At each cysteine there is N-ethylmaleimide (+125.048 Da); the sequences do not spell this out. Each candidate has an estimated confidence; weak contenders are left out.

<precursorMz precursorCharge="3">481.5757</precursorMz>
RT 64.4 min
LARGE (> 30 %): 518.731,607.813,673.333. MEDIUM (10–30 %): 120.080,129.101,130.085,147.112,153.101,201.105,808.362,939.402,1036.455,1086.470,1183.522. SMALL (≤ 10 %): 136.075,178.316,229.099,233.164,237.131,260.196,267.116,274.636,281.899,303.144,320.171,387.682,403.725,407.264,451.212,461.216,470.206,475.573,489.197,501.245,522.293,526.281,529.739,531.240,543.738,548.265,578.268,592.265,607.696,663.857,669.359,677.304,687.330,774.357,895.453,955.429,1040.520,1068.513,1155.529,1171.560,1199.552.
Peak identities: 147.112 [y1+], 260.196 [y2+], 407.264 [y3+], 522.293 [y4+], 669.359 [y5+], 895.453 [y7+], 526.281 [y8++], 607.813 [y9++], 673.333 [y10++], 229.099 [b2+], 548.265 [b4+], 274.636 [b4++], 774.357 [b6+], 387.682 [b6++], 461.216 [b7++], 1036.455 [b8+], 518.731 [b8++], 1183.522 [b9+], 592.265 [b9++], 129.101 [y1-H2O+], 130.085 [y1-NH3+], 531.240 [b4-NH3+], 201.105 [a2+], 1155.529 [a9+], 475.573 [precursor-H2O+++], 320.171 [int. YR], 451.212 [int. MYR], 489.197 [int. PEFD], 120.080 [F immonium], 136.075 [Y immonium]
Proposed sequence: PMYRPEFDFIK 0.99
Precursor mass error: -0.8 ppm | Bonds covered: 9 of 10 | Order taken from the database: P5-E6

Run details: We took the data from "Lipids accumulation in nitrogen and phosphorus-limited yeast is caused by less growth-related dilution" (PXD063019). The study's record names Yarrowia lipolytica and Rhodotorula toruloides. Enzyme: trypsin. The fragments were produced by HCD.